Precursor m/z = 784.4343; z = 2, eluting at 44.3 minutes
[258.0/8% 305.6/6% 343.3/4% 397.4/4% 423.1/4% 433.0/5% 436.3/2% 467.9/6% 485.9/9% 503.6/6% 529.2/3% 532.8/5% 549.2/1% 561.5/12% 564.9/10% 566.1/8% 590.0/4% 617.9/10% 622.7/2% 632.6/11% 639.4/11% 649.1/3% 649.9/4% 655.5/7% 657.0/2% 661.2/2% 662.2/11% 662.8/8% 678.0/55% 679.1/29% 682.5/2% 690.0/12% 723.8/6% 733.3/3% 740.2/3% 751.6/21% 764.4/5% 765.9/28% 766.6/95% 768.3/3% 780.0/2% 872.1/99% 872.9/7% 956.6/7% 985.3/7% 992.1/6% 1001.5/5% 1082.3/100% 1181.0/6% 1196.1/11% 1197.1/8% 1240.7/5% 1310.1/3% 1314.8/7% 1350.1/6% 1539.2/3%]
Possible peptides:
1. EQNNPIPILMLSAK | near certain
Theoretical neutral mass: 1566.8440 Da
Bond coverage: 6 of 13
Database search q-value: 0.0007
Protein: DNA-binding response OmpR family regulator (C8U37_1136, A0A2T5IID4)
Residues: 70-83
Organism: Trichococcus patagoniensis
Residues the ladder does not order: E1-Q2, P7-I8, M10-K14
What each peak is:
m/z 549.2: y5
m/z 662.2: y6 +L
m/z 872.1: y8 +PI
m/z 985.3: y9 +I
m/z 1082.3: y10 +P
m/z 258.0: b2 +EQ
m/z 485.9: b4 +NN
m/z 467.9: b4-H2O
m/z 564.9: b5-H2O
m/z 678.0: b6-H2O
m/z 1001.5: b9-H2O

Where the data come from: The sample was sourced from Trichococcus patagoniensis. Sample conditions: strain: DSM 18806T; material: cells; treatment: growth at 0 °C; extract: French press lysate, in-gel tryptic digest; fraction: gel slice d. The sample was digested using trypsin. Fragmentation: CID; instrument: LTQ Orbitrap. MS2 resolution: low (0.5 m/z tolerance).